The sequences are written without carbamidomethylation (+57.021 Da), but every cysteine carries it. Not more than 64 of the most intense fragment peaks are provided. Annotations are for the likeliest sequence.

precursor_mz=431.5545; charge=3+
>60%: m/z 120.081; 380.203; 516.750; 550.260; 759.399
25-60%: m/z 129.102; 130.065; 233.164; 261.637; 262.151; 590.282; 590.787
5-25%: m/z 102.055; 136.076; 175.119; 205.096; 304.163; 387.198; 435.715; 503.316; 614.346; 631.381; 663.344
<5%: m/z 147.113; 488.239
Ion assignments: 120.081 imm(F), 759.399 y6, 516.750 y9++, 380.203 y6++, 233.164 a2, 590.787 y10++ iso1, 590.282 y10++, 304.163 y2, 175.119 y1, 387.198 b4-H2O, 435.715 y7-H2O++, 102.055 imm(E), 205.096 int. FG, 488.239 y8++
Rank 1: LFGSEPTKEER
Reliability: very strong
PTMs: none; Elemental formula: C56H89N15O20; Error: +0.6 ppm; Explained intensity: 63%; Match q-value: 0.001; From protein: Lipoprotein (PP_1238, Q88NH1); Residues: 316-326
Likely co-fragmented peptide: TREYLQDKLK/3 at m/z 431.91, with 147.113 y1, 503.316 y4, 550.260 b4, 631.381 y5, 663.344 b5

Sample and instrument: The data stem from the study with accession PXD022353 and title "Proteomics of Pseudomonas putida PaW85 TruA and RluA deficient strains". Derived from Pseudomonas putida KT2440. Recorded for this sample: strain: PaW85 (KT2440 isogenic); material: whole cells; genotype: rluA deletion; medium: M9 glucose + casamino acids; time: mid-log phase. Proteins were digested with trypsin. Spectra from LTQ Orbitrap XL.